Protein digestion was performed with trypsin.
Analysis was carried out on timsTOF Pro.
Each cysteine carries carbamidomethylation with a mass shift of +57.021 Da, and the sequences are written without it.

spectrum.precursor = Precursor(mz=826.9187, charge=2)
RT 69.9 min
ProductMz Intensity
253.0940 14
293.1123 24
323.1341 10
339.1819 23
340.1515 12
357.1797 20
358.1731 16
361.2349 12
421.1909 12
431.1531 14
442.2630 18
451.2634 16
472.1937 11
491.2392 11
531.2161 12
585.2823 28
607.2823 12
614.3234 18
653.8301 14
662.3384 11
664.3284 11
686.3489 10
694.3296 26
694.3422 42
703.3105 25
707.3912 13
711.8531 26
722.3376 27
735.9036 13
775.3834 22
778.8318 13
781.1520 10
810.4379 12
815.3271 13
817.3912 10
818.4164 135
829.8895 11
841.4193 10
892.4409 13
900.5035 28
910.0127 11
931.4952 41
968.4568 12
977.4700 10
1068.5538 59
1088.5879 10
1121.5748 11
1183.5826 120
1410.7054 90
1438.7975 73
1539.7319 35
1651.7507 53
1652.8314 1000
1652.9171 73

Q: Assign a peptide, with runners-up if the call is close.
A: IENIDHLGFYIYR
Estimated confidence: 0.99

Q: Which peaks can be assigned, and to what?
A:
b3-NH3 340.1515
b3 357.1797
y3 451.2634
b5 585.2823
y4 614.3234
a6 694.3422
b6 722.3376
y6 818.4164
b8 892.4409
y7 931.4952
y8 1068.5538
y9 1183.5826
y11 1410.7054
y12 1539.7319
precursor 1652.8314

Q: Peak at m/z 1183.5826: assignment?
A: Assignment for m/z 1183.5826: y9, i.e. the last 9 residues (DHLGFYIYR), charge 1+.

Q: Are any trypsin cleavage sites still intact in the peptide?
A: None present.